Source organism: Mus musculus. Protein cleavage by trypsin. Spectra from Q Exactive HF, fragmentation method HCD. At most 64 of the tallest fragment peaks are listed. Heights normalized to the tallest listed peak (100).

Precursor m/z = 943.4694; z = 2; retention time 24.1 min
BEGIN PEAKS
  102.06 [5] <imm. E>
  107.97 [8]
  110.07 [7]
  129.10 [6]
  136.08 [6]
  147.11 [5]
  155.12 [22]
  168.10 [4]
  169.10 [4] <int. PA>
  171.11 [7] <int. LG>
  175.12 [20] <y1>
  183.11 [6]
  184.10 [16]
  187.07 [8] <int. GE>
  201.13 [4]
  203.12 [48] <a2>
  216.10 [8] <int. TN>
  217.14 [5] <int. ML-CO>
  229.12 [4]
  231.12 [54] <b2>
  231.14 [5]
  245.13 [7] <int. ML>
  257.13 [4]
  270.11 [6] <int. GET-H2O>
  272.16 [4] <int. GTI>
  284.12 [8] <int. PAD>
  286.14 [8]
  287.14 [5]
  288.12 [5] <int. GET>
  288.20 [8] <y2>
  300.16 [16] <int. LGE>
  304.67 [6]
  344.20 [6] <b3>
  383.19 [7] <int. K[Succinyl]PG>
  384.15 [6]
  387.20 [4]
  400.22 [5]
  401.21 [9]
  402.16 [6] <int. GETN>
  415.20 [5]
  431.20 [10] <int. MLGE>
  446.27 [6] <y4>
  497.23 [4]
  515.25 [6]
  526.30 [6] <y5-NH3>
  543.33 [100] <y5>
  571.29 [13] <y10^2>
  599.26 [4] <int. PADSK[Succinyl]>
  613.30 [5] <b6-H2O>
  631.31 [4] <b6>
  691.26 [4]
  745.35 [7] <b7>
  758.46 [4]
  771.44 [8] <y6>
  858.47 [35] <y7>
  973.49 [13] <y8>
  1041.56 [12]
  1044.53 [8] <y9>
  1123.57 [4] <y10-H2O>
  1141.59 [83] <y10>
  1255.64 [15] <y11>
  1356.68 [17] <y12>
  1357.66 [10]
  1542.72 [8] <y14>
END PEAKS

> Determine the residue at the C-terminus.
R = arginine.

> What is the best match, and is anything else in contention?
VMLGETNPADSK[Succinyl]PGTIR (very high)

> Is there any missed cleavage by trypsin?
Zero.

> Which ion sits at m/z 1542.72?
m/z 1542.72 is assigned as y14, that is, the last 14 residues (GETNPADSKPGTIR), charge 1+.

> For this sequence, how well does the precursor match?
Taking 943.4698 as the calculated m/z, the error equals -0.5 ppm.